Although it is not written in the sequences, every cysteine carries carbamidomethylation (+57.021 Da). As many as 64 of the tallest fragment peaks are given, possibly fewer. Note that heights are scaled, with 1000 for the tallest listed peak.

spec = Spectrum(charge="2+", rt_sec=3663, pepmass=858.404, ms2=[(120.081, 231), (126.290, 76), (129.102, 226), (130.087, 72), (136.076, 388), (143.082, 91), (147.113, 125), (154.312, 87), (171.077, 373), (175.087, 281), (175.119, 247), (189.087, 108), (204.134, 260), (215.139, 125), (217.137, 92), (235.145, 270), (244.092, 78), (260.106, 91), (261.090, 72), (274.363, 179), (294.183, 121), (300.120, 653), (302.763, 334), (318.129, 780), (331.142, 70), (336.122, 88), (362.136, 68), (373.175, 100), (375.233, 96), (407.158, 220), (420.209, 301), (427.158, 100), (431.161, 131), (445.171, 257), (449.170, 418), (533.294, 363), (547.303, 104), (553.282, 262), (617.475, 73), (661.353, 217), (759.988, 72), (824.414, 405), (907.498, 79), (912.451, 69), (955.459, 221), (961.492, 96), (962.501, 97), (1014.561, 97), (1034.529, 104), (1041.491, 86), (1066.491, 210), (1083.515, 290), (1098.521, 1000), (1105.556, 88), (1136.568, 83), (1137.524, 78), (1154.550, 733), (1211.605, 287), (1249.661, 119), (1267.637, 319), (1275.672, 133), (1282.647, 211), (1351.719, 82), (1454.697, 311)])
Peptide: STEMIAQMYQLTDGK (prob. 99%)
Modified residues: none; Formula: C72H118N18O26S2; Matched intensity: 53%; Bonds covered: 12 of 14; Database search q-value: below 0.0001; Species: Drosophila melanogaster; Observed mass: 1714.793 Da
Ions assigned:
147.113	y1
204.134	y2
420.209	y4
533.294	y5
661.353	y6
824.414	y7
955.459	y8
1083.515	y9
1154.550	y10
1267.637	y11
189.087	b2
318.129	b3
449.170	b4
129.102	y1-H2O
130.087	y1-NH3
1066.491	y9-NH3
1137.524	y10-NH3
171.077	b2-H2O
300.120	b3-H2O
431.161	b4-H2O
215.139	internal LT
260.106	internal QM
261.090	internal EM
331.142	internal AQM
362.136	internal TEM
136.076	imm Y

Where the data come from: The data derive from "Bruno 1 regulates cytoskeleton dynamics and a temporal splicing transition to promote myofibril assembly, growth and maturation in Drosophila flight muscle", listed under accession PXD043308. The sample originates from Drosophila melanogaster. Enzymatic digestion was performed using trypsin. Instrument: Q Exactive HF; fragmentation: HCD.